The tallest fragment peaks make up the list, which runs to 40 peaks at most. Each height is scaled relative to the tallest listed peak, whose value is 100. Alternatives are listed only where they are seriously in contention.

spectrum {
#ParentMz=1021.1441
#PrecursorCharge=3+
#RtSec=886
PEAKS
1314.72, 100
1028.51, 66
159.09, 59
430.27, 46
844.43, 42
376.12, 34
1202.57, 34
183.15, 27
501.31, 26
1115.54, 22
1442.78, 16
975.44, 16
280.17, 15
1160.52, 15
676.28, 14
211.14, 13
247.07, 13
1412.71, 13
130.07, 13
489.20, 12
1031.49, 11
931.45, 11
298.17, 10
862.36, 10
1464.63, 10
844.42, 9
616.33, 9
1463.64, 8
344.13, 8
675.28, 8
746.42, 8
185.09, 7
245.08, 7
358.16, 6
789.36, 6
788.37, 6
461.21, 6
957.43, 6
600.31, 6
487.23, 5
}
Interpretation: MDEIWLKDESTDWPLSSPSPMDAPSVK
Estimated probability: 99%
Elemental formula: C135H205N31O46S2
Calculated mass: 3060.4096 Da
Mass error: +0.3 ppm
Bonds covered: 17 of 26
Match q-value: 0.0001
Order not fixed by the main ion series: M1-D2, K7-D8, S10-D12, P14-L15, P20-M21, P24-K27
Peak labels: y4 at 430.27, y5 at 501.31, y6 at 616.33, y8 at 844.42, y9 at 931.45, y10 at 1028.51, y11 at 1115.54, y12 at 1202.57, y14 at 1412.71, b2 at 247.07, b3 at 376.12, b4 at 489.20, b5 at 675.28, b6 at 788.37, b8 at 1031.49, b9 at 1160.52, b12 at 1463.64, a4 at 461.21, internal PL-CO at 183.15, internal SP at 185.09, internal PL at 211.14, internal DE at 245.08, internal PLS-H2O at 280.17, internal PLS at 298.17, internal PMD at 344.13, internal DEI at 358.16, imm. W at 159.09, b6 13C at 789.36

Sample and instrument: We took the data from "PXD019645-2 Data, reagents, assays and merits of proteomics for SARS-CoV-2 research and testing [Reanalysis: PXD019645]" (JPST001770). Digestion enzyme: trypsin. Acquisition instrument: Orbitrap Fusion Lumos.